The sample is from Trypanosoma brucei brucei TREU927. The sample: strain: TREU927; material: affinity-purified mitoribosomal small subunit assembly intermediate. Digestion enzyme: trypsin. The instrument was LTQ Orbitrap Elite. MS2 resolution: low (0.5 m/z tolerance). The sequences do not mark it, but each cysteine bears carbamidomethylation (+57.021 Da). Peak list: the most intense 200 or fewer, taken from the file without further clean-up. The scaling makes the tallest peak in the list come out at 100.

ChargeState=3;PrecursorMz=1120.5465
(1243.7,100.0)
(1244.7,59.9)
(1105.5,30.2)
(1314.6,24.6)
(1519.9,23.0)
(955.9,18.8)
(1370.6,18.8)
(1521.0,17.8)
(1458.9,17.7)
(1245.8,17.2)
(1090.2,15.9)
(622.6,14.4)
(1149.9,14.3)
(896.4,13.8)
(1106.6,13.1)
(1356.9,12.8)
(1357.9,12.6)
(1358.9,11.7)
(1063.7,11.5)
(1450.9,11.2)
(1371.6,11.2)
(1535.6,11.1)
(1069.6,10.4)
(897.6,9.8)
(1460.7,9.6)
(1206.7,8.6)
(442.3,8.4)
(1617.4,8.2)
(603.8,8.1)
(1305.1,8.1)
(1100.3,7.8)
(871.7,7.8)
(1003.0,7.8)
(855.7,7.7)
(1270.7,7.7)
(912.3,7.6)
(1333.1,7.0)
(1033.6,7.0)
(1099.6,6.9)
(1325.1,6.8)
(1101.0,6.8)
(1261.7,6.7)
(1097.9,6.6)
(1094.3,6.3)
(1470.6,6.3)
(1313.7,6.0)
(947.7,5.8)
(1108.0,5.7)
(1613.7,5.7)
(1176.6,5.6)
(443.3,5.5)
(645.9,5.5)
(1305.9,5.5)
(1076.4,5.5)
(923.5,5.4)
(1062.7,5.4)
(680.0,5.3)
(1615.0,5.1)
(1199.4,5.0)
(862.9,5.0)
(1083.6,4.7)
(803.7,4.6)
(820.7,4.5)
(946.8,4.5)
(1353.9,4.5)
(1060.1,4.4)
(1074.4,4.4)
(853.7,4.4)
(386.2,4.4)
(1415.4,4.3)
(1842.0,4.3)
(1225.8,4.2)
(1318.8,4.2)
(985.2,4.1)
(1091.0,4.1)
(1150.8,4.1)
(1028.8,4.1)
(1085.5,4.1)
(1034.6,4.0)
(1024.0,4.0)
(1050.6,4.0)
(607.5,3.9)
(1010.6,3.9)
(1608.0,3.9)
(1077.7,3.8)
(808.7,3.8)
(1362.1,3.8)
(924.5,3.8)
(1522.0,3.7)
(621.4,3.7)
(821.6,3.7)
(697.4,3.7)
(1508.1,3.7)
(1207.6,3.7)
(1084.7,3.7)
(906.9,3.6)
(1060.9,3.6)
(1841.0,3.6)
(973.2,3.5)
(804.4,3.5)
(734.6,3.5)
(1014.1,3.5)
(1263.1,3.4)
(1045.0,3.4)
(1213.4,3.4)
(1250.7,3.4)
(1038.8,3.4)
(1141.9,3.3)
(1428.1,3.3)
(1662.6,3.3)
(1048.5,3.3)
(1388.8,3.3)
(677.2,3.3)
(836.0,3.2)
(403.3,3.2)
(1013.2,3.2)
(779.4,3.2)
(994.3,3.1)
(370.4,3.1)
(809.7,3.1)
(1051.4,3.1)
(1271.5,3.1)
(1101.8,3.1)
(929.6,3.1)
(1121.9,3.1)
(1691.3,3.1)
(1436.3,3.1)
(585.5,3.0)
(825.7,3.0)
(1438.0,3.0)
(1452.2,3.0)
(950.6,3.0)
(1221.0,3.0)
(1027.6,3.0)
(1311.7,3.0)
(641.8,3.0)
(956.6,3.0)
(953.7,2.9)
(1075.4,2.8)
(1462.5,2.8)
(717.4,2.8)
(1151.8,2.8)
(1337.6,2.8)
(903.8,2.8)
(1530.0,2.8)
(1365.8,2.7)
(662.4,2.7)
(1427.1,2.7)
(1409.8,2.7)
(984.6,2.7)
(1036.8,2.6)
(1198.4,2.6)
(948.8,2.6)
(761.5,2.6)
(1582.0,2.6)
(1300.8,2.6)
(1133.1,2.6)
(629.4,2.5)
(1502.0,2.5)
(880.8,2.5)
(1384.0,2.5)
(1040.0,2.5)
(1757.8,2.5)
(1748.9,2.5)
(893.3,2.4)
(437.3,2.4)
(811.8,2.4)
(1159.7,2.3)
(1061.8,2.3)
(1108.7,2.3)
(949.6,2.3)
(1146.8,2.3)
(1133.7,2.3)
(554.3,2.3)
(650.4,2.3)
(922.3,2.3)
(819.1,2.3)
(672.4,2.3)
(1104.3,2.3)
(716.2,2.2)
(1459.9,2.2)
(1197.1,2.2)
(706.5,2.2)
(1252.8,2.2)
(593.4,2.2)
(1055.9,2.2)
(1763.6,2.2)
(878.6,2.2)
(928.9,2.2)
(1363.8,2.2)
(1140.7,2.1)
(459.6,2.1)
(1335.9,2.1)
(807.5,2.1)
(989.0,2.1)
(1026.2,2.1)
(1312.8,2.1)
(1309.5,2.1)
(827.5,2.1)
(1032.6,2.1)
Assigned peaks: 621.4 is b5, 622.6 is y11^2, 697.4 is y6, 734.6 is b6, 896.4 is y8, 897.6 is y8 iso1, 955.9 is y17^2, 1033.6 is y9, 1034.6 is y9 iso1, 1062.7 is b9, 1146.8 is y10, 1149.9 is y20^2 or b10, 1243.7 is y11, 1244.7 is y11 iso1, 1305.1 is y23-H2O^2 or y23-NH3^2, 1335.9 is b11, 1356.9 is y12, 1357.9 is y12 iso1, 1370.6 is y24^2, 1450.9 is b12, 1519.9 is y13, 1521.0 is y13 iso1, 1841.0 is b16, 1842.0 is b16 iso1
Top hit: KYESILSQLSWDYGAVYIPLHAQCTDSSK (99%)
Elemental formula: C151H227N37O48S; Theoretical neutral mass: 3358.6180 Da; Explained intensity: 32%; Source protein: AB hydrolase-1 domain-containing protein (Tb07.15M23.630, Q57Y49); Species: Trypanosoma brucei; Observed mass: 3358.618 Da; Stretches of unproven order: K1-I5, S7-L9, S10-W11, Y13-V16, A22-Q23, C24-K29